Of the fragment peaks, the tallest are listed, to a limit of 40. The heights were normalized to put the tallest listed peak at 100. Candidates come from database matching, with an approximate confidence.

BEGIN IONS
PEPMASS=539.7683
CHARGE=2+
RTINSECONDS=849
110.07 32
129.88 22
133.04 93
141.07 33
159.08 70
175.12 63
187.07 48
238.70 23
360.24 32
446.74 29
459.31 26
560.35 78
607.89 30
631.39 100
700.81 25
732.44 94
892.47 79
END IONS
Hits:
#1 GEC[Carbamidomethyl]TATVGKR [0.99]
Mods: carbamidomethylation on C3; Monoisotopic mass: 1077.5237 Da; Precursor mass error: -1.5 ppm; Intensity explained: 81%; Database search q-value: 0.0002
Peak identities:
  133.04 imm. C(cam)
  159.08 a2
  175.12 y1
  187.07 b2
  360.24 y3
  446.74 y8 2+
  459.31 y4
  560.35 y5
  631.39 y6
  732.44 y7
  892.47 y8

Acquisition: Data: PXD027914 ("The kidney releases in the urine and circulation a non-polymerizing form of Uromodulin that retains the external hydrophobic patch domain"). Species: Homo sapiens. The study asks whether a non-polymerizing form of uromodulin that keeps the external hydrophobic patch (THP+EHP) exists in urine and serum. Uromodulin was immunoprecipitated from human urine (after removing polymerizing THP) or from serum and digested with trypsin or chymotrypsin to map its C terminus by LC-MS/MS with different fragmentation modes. The sample: material: urine; method: Orbitrap Exploris 480, FAIMS 3 compensation voltages, 180 min gradient. The proteins underwent trypsin digestion. The peptide ions were fragmented by HCD.